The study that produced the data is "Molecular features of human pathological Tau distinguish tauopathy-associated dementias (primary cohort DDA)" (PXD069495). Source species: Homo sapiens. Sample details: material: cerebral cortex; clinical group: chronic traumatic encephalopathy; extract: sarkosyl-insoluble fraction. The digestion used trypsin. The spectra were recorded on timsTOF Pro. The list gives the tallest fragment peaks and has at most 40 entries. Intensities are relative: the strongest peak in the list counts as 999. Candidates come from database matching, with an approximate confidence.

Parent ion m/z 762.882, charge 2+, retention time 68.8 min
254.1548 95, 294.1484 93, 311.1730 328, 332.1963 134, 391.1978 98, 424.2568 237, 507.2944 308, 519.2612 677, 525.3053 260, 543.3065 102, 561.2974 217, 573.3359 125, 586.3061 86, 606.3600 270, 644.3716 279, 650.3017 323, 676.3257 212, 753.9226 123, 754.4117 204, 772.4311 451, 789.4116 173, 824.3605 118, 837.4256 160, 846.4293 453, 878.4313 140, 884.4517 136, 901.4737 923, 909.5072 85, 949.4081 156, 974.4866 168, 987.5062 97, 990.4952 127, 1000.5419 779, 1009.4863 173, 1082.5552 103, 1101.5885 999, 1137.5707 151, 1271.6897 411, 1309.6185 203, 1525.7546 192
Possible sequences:
* VGGC[Propionamide]FLNLMPQM[Oxidation]K [90%]
Calculated monoisotopic mass: 1523.7299 Da | Order not fixed by the main ion series: V1-C4, F5-L8, P10-Q11, M12-K13
Peak assignments:
254.1548 95 <none>, 294.1484 93 <y2>, 311.1730 328 <none>, 332.1963 134 <none>, 391.1978 98 <none>, 424.2568 237 <none>, 507.2944 308 <none>, 519.2612 677 <y4>, 525.3053 260 <none>, 543.3065 102 <none>, 561.2974 217 <none>, 573.3359 125 <none>, 586.3061 86 <y5-64>, 606.3600 270 <none>, 644.3716 279 <none>, 650.3017 323 <y5>, 676.3257 212 <y11-17(2+)>, 753.9226 123 <none>, 754.4117 204 <none>, 772.4311 451 <none>, 789.4116 173 <none>, 824.3605 118 <none>, 837.4256 160 <none>, 846.4293 453 <none>, 878.4313 140 <none>, 884.4517 136 <none>, 901.4737 923 <none>, 909.5072 85 <none>, 949.4081 156 <none>, 974.4866 168 <none>, 987.5062 97 <none>, 990.4952 127 <none>, 1000.5419 779 <none>, 1009.4863 173 <none>, 1082.5552 103 <none>, 1101.5885 999 <none>, 1137.5707 151 <y9>, 1271.6897 411 <none>, 1309.6185 203 <none>, 1525.7546 192 <none>